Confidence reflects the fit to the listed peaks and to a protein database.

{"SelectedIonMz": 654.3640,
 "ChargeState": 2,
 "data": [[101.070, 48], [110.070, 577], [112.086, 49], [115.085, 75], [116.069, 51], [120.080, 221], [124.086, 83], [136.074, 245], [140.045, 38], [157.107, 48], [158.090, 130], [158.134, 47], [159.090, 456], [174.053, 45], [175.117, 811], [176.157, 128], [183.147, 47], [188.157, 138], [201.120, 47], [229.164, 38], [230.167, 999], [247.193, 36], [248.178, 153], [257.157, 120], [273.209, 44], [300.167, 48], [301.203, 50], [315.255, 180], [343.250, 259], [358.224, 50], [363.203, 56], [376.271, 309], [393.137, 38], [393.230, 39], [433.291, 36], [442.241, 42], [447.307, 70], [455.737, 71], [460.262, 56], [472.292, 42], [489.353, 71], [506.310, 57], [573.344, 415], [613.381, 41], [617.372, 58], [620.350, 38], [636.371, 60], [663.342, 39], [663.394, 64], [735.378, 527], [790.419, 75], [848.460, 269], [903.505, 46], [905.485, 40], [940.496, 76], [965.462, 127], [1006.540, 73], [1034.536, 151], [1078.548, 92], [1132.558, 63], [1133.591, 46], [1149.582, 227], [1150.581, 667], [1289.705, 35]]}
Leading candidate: (tmt)-LYNDLWVR (firm)
Modifications: a TMT 6/10/11-plex tag on the N-terminus
Theoretical neutral mass: 1306.7237 Da
Backbone bonds with an ion: 7 of 7
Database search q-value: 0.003
Protein: Conserved oligomeric Golgi complex subunit 5 helical domain-containing protein (NEMVEDRAFT_v1g98402, A7RYX8)
Location: 206-213
Organism: Nematostella vectensis
Peak assignments:
- 230.167: whole tag
- 175.117: y1
- 735.378: b4
- 159.090: imm W
- 573.344: y4
- 848.460: b5
- 343.250: b1
- 136.074: imm Y
- 315.255: a1
- 1034.536: b6
- 158.090: y1-NH3
- 965.462: y7
- 257.157: y2-NH3
- 1006.540: a6
- 506.310: b2
- 460.262: y3
- 112.086: imm R-NH3
- 157.107: y1-H2O
- 1133.591: b7
- 620.350: b3
- 393.137: internal YND

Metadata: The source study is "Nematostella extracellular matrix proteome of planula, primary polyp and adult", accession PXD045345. Organism: Nematostella vectensis. Sample conditions: material: decellularized mesoglea (extracellular matrix). The proteins had been digested by trypsin. Data were collected on Q Exactive.